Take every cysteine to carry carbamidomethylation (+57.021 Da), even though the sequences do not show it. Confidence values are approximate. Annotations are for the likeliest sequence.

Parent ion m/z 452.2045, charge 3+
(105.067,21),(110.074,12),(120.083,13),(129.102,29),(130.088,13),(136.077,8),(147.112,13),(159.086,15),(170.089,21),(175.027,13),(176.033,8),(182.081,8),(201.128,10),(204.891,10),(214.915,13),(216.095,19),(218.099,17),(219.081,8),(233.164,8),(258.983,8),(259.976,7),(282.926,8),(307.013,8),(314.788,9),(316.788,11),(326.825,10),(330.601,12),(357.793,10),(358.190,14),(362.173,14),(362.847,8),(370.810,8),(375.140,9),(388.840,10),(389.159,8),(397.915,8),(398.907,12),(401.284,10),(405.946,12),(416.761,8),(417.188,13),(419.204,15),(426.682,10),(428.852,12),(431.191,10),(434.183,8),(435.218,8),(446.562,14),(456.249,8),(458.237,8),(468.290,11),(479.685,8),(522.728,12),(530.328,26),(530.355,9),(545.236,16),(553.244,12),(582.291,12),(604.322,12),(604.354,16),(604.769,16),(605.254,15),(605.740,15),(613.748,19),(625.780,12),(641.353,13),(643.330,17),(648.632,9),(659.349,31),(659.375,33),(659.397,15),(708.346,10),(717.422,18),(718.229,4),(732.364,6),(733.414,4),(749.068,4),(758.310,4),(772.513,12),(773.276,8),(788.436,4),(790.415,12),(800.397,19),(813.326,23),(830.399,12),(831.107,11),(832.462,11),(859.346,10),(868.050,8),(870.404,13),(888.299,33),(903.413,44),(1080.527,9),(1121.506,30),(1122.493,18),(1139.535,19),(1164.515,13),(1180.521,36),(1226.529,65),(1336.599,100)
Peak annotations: no ion series assigned
Match: no peptide assigned
Observed mass: 1353.592 Da

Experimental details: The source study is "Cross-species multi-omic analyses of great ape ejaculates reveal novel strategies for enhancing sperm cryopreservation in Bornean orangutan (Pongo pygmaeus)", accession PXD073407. The study's record names Pan troglodytes and Pongo pygmaeus. Sample conditions: material: seminal plasma. Protease: trypsin. The mass spectrometer used for acquisition was Orbitrap Fusion.